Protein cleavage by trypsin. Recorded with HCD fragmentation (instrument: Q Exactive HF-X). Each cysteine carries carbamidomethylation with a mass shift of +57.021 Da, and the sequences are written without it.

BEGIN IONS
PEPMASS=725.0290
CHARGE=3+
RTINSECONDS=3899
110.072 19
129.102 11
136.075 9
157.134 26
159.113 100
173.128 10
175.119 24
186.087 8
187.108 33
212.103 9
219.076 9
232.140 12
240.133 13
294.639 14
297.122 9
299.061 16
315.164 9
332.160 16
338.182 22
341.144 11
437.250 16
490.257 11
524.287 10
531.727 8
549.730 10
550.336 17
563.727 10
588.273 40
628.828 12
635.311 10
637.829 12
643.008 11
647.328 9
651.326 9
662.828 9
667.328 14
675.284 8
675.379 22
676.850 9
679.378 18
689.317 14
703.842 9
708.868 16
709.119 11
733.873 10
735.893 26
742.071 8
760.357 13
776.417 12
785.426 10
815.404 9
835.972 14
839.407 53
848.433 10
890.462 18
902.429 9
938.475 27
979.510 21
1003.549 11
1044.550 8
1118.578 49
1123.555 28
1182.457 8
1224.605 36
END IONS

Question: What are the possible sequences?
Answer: {"SVQGTAYK[GG]TGQVCELVYR": "99%"}

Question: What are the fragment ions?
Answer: a2 = 159.113 | y6 = 839.407 | y10 = 1224.605 | b2 = 187.108 | y9 = 1123.555 | y7 = 938.475 | y1 = 175.119 | y2 = 338.182 | y5 = 679.378 | y4 = 550.336 | y3 = 437.250 | y11 2+ = 733.873 | Imm-Y = 136.075 | b3 = 315.164 | y12 2+ = 815.404

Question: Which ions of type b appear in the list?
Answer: b2 and b3.

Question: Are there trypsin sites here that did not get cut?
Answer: No, none.

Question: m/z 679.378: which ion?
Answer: Ion: y5. m/z: 679.378. Corresponds to the last 5 residues (ELVYR), charge 1+.